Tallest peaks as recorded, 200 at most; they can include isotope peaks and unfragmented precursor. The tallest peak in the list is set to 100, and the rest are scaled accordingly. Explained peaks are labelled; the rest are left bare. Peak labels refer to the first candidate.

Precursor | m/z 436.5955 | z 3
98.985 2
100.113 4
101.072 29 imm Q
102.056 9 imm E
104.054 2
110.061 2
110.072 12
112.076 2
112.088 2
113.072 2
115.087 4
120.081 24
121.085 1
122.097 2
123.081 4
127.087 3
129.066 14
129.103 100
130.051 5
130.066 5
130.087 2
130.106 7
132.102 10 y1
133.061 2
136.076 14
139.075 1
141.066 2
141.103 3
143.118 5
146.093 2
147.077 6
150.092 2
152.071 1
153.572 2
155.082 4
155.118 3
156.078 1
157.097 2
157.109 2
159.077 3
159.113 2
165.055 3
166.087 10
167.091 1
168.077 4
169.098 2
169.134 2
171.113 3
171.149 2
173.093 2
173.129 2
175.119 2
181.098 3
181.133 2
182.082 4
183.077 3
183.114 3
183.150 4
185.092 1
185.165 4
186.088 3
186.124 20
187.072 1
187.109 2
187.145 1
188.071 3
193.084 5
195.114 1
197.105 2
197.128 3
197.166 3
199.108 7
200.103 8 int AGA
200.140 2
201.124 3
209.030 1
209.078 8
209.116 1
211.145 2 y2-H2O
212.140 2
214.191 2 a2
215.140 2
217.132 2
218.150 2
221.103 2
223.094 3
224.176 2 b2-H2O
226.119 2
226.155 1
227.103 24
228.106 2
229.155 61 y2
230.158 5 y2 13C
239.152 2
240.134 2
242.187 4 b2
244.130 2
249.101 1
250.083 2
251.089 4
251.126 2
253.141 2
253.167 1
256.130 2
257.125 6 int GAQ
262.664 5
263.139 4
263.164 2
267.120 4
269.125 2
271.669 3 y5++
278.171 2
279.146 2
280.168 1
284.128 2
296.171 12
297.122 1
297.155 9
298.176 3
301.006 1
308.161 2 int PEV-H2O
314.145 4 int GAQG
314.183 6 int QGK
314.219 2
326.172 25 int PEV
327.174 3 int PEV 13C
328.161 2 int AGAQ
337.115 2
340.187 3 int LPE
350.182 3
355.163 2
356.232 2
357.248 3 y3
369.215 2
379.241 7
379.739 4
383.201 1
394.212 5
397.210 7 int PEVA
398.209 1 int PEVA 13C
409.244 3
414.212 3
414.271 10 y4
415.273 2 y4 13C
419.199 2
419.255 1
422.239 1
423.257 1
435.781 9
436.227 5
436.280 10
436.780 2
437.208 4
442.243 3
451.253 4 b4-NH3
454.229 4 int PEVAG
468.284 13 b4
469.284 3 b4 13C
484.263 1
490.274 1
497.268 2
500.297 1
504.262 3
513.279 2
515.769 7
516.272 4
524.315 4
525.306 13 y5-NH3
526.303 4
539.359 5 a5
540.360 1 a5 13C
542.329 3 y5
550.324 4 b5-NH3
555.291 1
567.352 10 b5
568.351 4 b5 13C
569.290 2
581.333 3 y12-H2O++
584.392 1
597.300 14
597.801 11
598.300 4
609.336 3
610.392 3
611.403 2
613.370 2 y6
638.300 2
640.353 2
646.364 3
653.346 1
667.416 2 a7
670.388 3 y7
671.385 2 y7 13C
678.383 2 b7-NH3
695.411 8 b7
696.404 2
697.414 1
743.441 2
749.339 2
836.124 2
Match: KLPEVAGAQGKPL (firm, 99%)
PTMs: none | Monoisotopic mass: 1306.7609 Da | Error: +2.9 ppm | Intensity explained: 31% | Protein match: Uncharacterized protein (NITMOv2_4475, A0A0K2GIZ3) | Position in protein: 141-153 | Protein's organism: Nitrospira moscoviensis | Observed mass: 1306.765 Da | Peptide ends: one end was not made by the enzyme

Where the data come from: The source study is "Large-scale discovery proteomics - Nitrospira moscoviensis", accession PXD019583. Sample origin: Nitrospira moscoviensis. Experimental condition: strain: M-1; genome: NZ_CP011801.1; material: cells; medium: NOB mineral salts medium with nitrite; setting: membrane bioreactor, steady state; extract: membrane protein fraction (DDM solubilised). The protease here was chymotrypsin. Instrument used: Q Exactive.